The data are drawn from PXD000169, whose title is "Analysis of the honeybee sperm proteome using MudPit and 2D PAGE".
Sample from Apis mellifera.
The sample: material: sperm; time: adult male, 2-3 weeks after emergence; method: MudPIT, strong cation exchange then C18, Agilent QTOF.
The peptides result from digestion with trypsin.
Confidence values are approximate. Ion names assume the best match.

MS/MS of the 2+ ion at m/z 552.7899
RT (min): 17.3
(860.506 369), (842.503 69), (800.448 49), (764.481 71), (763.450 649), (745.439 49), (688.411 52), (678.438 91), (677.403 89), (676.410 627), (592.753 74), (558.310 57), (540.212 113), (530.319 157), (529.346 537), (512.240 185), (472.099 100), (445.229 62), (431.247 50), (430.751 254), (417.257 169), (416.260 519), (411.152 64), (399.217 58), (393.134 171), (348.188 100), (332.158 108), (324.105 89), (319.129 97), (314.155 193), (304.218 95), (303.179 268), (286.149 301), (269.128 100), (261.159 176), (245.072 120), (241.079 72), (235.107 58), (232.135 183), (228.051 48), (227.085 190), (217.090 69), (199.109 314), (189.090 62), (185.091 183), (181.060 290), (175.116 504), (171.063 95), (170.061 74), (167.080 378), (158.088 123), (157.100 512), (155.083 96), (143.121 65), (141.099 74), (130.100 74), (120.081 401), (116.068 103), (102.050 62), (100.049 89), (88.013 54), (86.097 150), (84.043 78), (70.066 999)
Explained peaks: 70.07 (immonium P); 763.45 (y7); 676.41 (y6); 529.35 (y5); 416.26 (y4); 157.10 (internal PS-CO); 175.12 (y1); 120.08 (immonium F); 167.08 (internal PS-H2O); 860.51 (y8); 286.15 (y3-NH3); 303.18 (y3); 430.75 (y8^2); 185.09 (internal PS); 232.14 (y2); 261.16 (internal FL); 417.26 (y4 13C); 86.10 (immonium L/I); 158.09 (y1-NH3); 245.07 (b2); 332.16 (internal PSF); 348.19 (internal SFL); 677.40 (y6 13C); 84.04 (immonium E-H2O); 217.09 (a2); 842.50 (y8-H2O); 411.15 (b4-H2O); 235.11 (internal SF); 431.25 (y8^2 13C); 745.44 (y7-H2O)
Interpretation: EDPSFLIAGR (confidence 99%)
Modifications: none
Precursor mass error: +3.7 ppm
Share of listed intensity explained: 70%
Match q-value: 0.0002
From protein: Dihydrolipoamide acetyltransferase component of pyruvate dehydrogenase complex (551631, A0A7M7R8J0)
Position in protein: 604-613
Organism: Apis mellifera
Observed mass: 1103.565 Da
Termini: one end was not made by the enzyme
Order taken from the database: E1-D2